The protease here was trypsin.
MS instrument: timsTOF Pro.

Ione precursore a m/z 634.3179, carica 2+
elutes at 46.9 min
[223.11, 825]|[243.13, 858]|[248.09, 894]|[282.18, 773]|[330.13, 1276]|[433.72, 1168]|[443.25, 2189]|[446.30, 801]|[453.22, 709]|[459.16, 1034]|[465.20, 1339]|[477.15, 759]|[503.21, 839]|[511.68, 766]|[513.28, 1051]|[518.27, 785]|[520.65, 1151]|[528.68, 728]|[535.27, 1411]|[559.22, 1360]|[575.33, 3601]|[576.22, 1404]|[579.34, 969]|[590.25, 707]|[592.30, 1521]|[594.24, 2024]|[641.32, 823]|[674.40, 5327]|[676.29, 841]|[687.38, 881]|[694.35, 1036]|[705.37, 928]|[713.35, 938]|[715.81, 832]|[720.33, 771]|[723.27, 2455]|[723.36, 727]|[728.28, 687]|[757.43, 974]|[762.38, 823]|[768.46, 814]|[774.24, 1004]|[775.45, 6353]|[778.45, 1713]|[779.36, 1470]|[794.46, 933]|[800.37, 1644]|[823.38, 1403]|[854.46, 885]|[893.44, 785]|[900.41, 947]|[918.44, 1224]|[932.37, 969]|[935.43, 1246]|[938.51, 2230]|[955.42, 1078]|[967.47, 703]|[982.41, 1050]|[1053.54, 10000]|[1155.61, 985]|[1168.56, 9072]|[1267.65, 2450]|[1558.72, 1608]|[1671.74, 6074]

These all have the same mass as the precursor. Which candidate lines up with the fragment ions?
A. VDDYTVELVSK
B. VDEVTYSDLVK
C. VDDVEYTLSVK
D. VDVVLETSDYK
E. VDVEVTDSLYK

VDDYTVELVSK, candidate A. b and y ions matched: 10 for A, 2 for B, 6 for C, 2 for D and 2 for E.

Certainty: near certain, 99%
Labelled peaks: 1053.54 y9 | 1168.56 y10 | 775.45 y7 | 674.40 y6 | 575.33 y5 | 938.51 y8 | 443.25 int(TVEL) | 594.24 b5 | 576.22 b5-H2O | 330.13 b3 | 935.43 b8 | 757.43 y7-H2O | 446.30 y4 | 518.27 y9-H2O(2+)